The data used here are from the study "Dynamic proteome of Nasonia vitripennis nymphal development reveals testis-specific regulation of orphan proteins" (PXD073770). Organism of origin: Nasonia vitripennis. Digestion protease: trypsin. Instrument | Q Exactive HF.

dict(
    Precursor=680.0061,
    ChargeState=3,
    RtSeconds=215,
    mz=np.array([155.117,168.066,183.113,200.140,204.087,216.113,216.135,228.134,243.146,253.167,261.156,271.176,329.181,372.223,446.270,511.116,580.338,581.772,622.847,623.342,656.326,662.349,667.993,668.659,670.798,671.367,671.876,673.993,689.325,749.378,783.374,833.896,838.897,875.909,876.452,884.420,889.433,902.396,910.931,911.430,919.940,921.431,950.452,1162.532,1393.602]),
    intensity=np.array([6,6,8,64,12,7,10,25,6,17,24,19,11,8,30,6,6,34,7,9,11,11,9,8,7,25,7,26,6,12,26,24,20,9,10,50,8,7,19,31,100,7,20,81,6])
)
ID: AKATTSTSKPDSNSTDGKNK
Assignment confidence: 0.99
Modifications: none
Theoretical neutral mass: 2036.9974 Da
Error: -0.5 ppm
Matched intensity: 76%
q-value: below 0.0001
Protein's organism: Nasonia vitripennis
Labelled peaks: 919.940 (y18++) | 1162.532 (y11+) | 200.140 (b2+) | 884.420 (y17++) | 581.772 (y11++) | 911.430 (y18-NH3++) | 446.270 (y4+) | 783.374 (y15++) | 228.134 (b5-H2O++) | 833.896 (y16++) | 261.156 (y2+) | 950.452 (y9+) | 910.931 (y18-H2O++) | 271.176 (b3+) | 253.167 (b3-H2O+) | 749.378 (y7+) | 656.326 (y19+++) | 662.349 (y6+) | 216.135 (int(SK)) | 875.909 (y17-NH3++) | 889.433 (b18++) | 372.223 (b4+) | 183.113 (b2-NH3+) | 689.325 (y13++) | 243.146 (y2-H2O+)